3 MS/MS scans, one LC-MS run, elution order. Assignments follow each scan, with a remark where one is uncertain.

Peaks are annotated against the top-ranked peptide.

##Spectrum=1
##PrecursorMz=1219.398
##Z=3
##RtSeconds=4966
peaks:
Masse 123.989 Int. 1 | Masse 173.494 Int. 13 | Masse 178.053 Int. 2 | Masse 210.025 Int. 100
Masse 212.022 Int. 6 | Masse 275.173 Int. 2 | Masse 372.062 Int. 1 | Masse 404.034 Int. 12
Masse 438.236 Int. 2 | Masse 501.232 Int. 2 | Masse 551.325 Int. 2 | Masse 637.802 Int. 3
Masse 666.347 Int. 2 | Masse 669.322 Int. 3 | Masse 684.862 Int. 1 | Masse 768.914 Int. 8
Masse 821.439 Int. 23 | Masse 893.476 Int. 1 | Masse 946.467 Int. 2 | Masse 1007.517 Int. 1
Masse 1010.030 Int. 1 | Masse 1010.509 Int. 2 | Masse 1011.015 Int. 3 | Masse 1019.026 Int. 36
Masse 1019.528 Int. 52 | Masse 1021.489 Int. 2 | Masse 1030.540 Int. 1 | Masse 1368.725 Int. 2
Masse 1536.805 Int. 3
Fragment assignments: none
Putative peptide: unknown

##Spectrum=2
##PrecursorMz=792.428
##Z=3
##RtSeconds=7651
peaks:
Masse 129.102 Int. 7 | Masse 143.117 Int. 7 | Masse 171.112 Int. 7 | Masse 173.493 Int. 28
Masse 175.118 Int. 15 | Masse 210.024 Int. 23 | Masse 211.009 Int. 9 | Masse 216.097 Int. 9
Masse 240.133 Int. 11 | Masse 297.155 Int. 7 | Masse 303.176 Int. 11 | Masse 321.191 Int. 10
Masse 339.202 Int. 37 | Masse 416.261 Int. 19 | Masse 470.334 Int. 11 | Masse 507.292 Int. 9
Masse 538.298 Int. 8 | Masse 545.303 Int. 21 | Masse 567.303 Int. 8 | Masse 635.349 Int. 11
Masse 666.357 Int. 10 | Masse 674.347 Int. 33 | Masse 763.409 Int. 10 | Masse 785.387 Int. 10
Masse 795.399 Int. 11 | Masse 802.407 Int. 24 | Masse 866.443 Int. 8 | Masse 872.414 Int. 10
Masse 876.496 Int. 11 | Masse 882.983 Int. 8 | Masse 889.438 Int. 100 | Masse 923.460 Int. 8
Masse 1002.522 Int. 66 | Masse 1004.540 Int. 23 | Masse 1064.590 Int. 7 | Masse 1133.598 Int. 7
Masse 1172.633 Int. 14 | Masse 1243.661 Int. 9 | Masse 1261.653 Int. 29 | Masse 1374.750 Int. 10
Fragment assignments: none
Putative peptide: unknown

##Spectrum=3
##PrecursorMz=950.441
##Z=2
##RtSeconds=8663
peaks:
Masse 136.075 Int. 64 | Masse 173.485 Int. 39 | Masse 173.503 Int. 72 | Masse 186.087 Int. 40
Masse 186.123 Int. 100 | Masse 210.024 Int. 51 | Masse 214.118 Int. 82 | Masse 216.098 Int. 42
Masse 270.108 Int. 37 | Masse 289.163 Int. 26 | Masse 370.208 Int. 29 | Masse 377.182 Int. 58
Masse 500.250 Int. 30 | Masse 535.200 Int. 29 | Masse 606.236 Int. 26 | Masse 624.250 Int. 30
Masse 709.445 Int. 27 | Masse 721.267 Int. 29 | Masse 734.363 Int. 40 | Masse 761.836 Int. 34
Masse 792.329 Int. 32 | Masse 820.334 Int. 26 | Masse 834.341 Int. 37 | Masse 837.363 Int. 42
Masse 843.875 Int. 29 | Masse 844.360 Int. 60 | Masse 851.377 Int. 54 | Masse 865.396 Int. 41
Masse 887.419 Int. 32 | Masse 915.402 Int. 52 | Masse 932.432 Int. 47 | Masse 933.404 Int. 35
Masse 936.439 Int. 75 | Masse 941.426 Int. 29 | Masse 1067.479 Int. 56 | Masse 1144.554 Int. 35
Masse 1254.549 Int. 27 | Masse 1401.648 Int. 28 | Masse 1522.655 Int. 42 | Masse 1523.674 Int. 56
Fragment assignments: none
Putative peptide: unassigned

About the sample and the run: The sample under study is from Mus musculus. The digestion used trypsin. Instrument = Orbitrap Fusion Lumos; fragmentation = HCD.